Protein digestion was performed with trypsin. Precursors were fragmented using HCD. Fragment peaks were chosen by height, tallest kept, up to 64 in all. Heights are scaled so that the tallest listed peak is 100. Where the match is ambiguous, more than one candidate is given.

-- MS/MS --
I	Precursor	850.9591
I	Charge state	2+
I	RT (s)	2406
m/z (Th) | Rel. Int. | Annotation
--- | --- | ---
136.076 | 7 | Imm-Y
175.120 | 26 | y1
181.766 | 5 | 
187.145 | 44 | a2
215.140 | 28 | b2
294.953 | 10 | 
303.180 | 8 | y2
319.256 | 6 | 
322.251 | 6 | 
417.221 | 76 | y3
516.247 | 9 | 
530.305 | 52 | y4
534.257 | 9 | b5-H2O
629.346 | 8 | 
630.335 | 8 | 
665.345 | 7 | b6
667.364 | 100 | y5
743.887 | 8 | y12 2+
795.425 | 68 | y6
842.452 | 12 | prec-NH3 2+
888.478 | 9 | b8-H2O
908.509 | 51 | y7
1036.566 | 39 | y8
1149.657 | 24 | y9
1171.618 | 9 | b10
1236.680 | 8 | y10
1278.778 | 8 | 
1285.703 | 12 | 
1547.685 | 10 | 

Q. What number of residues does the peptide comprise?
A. It contains 14 residues.

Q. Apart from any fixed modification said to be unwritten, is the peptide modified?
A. No.

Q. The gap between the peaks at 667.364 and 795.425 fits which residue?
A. The gap comes to 128.061. The residue that fits is glutamine (Q), residue mass 128.059.

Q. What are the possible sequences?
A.
* TIYSSLQLQHLNQR (confident, 99%)

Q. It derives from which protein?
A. Homeobox protein DLX-4 (DLX4, Q92988), residues 122 to 135.

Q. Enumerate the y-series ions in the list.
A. y1, y2, y3, y4, y5, y6, y7, y8, y9, y10 and y12.